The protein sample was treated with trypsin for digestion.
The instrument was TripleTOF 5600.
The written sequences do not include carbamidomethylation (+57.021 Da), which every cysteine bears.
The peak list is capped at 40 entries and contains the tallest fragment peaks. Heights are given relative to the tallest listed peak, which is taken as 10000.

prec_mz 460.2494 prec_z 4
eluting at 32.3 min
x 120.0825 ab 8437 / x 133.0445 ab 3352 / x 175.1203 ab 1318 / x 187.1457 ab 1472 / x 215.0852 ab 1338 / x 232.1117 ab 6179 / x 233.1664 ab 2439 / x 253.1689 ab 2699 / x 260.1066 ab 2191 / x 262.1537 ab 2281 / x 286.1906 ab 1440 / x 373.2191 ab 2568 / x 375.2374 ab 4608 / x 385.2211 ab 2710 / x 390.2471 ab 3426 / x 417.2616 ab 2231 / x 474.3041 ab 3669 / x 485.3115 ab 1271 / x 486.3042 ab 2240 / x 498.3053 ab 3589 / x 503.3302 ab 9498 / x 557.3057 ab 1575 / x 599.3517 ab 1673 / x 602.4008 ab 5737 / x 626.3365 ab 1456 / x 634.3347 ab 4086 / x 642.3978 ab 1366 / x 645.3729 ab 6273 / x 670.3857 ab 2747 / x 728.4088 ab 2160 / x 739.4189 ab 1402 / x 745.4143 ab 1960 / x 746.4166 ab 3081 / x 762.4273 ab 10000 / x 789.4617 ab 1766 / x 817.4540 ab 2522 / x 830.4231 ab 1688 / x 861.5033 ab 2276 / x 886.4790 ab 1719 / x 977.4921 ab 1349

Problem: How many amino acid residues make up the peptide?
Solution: Length: 15 residues.

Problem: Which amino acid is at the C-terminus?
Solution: That is lysine (K).

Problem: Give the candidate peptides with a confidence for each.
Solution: FIRIDTACVCVLSRK (prob. 99%)

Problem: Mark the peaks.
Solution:
390.2471 → y3 +SRK
503.3302 → y4 +L
602.4008 → y5 +V
762.4273 → y6 +C
861.5033 → y7 +V
417.2616 → b3 +FIR
645.3729 → b5 +ID
746.4166 → b6 +T
817.4540 → b7 +A
977.4921 → b8 +C
286.1906 → y2-NH3
373.2191 → y3-NH3
485.3115 → y4-H2O
486.3042 → y4-NH3
745.4143 → y6-NH3
728.4088 → b6-H2O
233.1664 → a2
789.4617 → a7
232.1117 → internal-CV-CO
260.1066 → internal-CV
385.2211 → internal-RID
498.3053 → internal-IRID
120.0825 → Imm-F
133.0445 → Imm-C(cam)

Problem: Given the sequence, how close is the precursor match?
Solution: Calculation gives m/z 460.2498, hence an error of -1.0 ppm.

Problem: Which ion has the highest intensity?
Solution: The peak at m/z 762.4273 belongs to y6, i.e. the last 6 residues (CVLSRK), charge 1+.

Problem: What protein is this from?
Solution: Beta-nerve growth factor (NGF, A0A384V8Y9), residues 222 to 236.

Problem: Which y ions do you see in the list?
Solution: y3, y4, y5, y6 and y7.